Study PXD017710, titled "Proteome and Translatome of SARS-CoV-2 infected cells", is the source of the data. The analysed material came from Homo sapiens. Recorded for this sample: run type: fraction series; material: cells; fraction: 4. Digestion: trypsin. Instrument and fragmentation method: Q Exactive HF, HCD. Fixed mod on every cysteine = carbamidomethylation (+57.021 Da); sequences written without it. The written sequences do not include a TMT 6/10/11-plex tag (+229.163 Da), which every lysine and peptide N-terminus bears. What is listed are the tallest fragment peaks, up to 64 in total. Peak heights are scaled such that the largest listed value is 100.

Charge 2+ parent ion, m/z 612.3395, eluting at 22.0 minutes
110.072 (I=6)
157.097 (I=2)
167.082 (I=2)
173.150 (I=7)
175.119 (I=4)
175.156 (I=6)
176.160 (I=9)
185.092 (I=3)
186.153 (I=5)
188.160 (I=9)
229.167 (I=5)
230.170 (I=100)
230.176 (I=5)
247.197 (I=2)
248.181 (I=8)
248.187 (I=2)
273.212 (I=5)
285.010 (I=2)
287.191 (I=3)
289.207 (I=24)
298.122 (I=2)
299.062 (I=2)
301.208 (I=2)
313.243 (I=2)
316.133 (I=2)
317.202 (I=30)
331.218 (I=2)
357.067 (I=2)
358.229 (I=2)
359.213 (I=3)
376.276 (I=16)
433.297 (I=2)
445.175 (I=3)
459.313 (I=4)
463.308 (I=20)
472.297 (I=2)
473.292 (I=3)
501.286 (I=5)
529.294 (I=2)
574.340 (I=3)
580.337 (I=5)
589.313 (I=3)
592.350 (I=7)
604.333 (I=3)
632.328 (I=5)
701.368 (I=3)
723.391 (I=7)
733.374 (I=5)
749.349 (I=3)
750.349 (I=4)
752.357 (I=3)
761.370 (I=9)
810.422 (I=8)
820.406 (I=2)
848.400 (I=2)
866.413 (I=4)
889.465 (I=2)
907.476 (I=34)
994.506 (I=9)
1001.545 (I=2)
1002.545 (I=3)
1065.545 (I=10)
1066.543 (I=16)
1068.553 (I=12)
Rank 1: SPSMESK (confident, 99%)
Mods: only the fixed ones
Intensity explained: 61%
Bonds covered: 6 of 6
Observed mass: 1222.664 Da
Order taken from the database: none
Peak identities: 230.170 whole tag; 289.207 a(1); 298.122 internal PSM-H2O; 316.133 internal PSM; 317.202 b(1); 376.276 y(1); 445.175 internal PSME; 463.308 y(2); 473.292 a(3); 501.286 b(3); 574.340 y(3)-H2O; 592.350 y(3); 604.333 a(4); 632.328 b(4); 723.391 y(4); 733.374 a(5); 761.370 b(5); 810.422 y(5); 820.406 a(6); 848.400 b(6); 889.465 y(6)-H2O; 907.476 y(6)